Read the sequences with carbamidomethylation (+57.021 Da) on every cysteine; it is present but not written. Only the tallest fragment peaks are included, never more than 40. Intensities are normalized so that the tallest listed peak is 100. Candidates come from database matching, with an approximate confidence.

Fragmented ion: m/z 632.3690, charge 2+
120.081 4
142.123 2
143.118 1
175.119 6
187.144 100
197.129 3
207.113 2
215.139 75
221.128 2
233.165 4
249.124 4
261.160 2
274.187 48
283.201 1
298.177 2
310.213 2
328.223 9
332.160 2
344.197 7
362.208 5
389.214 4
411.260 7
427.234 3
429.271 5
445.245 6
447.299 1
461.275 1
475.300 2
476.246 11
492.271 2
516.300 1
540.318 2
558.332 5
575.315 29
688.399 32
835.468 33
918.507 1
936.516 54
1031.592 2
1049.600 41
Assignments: y1 (175.119), y2 (274.187), y3 (389.214), y4 (476.246), y5 (575.315), y6 (688.399), y7 (835.468), y8 (936.516), y9 (1049.600), b2 (215.139), b3 (328.223), b4 (429.271), y8-18 (918.507), y9-18 (1031.592), y9-18^2+ (516.300), b2-18 (197.129), b3-18 (310.213), b4-18 (411.260), b5-18 (558.332), a2 (187.144), int. TF-28 (221.128), int. FI-28 (233.165), int. TF (249.124), int. FI (261.160), int. ITF-18 (344.197), int. ITF (362.208), int. TFIV (461.275), Imm-F (120.081)
Match: TIITFIVSDVR
P(correct): 99%
PTMs: none
Share of listed intensity explained: 95%
Backbone bonds with an ion: 9 of 10
Stretches of unproven order: T1-I2

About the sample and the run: Experimental condition: run type: standard. Fragmentation technique: HCD. Sample: chemically synthesised peptides.